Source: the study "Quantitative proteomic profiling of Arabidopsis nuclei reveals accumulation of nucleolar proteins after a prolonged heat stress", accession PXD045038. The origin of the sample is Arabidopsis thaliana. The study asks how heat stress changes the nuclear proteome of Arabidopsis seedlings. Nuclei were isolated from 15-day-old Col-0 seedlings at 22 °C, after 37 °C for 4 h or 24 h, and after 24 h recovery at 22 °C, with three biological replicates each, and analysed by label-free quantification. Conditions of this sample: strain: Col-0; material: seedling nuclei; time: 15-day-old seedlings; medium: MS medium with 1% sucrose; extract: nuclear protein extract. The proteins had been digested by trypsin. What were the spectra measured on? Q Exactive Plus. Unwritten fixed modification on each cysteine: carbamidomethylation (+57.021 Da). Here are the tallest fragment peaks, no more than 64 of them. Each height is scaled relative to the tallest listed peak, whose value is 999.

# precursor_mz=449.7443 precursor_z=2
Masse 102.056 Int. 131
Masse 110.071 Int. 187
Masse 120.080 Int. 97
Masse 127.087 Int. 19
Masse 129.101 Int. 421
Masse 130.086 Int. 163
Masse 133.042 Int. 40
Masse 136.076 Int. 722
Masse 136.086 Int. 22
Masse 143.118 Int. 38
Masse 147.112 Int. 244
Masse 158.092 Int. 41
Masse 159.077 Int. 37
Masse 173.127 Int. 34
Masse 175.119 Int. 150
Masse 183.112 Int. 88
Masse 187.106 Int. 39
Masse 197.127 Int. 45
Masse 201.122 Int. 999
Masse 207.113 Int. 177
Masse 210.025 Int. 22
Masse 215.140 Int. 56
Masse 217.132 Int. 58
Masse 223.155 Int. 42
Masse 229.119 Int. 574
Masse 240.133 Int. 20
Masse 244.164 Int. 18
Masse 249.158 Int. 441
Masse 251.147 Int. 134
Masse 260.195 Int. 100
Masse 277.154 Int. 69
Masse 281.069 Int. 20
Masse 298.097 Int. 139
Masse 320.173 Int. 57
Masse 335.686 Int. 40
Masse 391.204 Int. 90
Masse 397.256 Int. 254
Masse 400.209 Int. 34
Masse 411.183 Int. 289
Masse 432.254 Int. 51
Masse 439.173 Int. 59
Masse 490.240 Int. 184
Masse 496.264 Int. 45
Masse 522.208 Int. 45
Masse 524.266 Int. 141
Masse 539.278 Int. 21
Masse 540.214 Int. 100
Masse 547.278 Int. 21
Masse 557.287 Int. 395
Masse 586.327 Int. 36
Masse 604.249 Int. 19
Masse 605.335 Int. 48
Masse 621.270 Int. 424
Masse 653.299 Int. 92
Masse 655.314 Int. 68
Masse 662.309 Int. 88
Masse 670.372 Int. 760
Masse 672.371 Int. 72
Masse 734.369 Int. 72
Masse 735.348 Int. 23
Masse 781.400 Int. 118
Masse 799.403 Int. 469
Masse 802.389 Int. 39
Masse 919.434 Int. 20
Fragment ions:
m/z 147.11: y1 +K
m/z 260.20: y2 +L
m/z 397.26: y3 +H
m/z 557.29: y4 +C
m/z 670.37: y5 +I
m/z 335.69: y5^2+
m/z 799.40: y6 +E
m/z 400.21: y6^2+
m/z 229.12: b2 +VE
m/z 129.10: y1-18
m/z 130.09: y1-17
m/z 539.28: y4-18
m/z 781.40: y6-18
m/z 391.20: y6-18^2+
m/z 621.27: b5-18
m/z 734.37: b6-18
m/z 201.12: a2
m/z 298.10: CH internal
m/z 524.27: ICHL internal
m/z 102.06: Imm-E
m/z 110.07: Imm-H
m/z 133.04: Imm-C(cam)
Putative peptide: VEICHLK
Reliability: very strong, 99%
Molecular formula: C39H67N11O11S; Precursor error: -0.2 ppm; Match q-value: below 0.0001; Order not shown by the fragments: none